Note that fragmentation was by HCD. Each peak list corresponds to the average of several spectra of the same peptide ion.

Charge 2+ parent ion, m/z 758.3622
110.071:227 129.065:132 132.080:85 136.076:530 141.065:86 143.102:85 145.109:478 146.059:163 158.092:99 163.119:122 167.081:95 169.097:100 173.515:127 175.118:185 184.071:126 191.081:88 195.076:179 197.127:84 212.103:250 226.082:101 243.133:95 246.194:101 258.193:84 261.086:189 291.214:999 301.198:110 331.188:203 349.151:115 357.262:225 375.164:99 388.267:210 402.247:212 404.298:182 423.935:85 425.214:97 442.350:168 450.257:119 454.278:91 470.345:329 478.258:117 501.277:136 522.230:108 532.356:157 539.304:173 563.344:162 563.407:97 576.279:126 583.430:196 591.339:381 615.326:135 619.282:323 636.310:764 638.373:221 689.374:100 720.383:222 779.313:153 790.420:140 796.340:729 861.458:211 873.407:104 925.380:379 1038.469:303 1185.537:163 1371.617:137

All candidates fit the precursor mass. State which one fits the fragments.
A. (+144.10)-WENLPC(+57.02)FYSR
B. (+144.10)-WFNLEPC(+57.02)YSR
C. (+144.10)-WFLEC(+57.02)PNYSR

Option C: (+144.10)-WFLEC(+57.02)PNYSR.

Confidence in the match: almost certain, 99%
Explained peaks: y1 (175.118); y3 (425.214); y5 (636.310); y6 (796.340); y7 (925.380); y8 (1038.469); y9 (1185.537); b1 (331.188); b2 (478.258); b3 (591.339); b4 (720.383); y1-NH3 (158.092); y4-NH3 (522.230); y5-NH3 (619.282); y6-NH3 (779.313); a2 (450.257); a3 (563.344); int PNY (375.164); Imm-Y (136.076); tag ion (145.109)